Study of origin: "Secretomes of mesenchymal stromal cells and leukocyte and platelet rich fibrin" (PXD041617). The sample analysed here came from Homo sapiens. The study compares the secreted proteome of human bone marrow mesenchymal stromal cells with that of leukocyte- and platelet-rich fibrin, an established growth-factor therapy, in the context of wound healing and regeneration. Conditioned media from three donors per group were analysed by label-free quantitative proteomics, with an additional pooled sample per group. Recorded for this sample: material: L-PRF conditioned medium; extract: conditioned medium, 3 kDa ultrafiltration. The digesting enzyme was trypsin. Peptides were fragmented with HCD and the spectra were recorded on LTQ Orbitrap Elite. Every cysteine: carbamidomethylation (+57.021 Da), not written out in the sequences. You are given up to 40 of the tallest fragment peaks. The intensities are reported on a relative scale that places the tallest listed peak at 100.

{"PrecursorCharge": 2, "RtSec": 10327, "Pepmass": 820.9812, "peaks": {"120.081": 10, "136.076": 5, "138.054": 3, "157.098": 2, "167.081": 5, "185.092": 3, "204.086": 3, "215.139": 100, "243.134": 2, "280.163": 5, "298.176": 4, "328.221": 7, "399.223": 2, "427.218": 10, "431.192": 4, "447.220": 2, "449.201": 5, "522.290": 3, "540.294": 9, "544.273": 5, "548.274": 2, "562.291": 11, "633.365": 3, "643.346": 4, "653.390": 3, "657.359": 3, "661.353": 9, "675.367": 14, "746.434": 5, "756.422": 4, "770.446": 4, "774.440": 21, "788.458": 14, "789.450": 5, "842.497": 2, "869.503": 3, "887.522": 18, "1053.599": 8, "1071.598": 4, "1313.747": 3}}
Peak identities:
- immonium Y, 136.08
- internal PS-CO, 157.10
- internal PS-H2O, 167.08
- internal PS, 185.09
- y2+, 215.14
- internal LE, 243.13
- internal LPS-H2O, 280.16
- internal LPS, 298.18
- y3+, 328.22
- internal PSLE, 427.22
- b4+, 447.22
- internal PSYT, 449.20
- b5+, 548.27
- b6-H2O+, 643.35
- b6+, 661.35
- internal PSYTLI, 675.37
- b7-H2O+, 756.42
- b7+, 774.44
- b8-H2O+, 869.50
- b8+, 887.52
- b10-H2O+, 1053.60
- b10+, 1071.60
- b12+, 1313.75
Suggested sequence: VPSYTLILPSLELPV (very high)
PTMs: none
Explained intensity: 73%
Cleavages seen: 8 of 14
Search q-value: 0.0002
Protein match: Apolipoprotein B-100 (APOB, P04114)
Location: 3292-3306
Specificity: one end was not made by the enzyme
Order not fixed by the main ion series: V1-Y4, P9-S10, L11-E12, P14-V15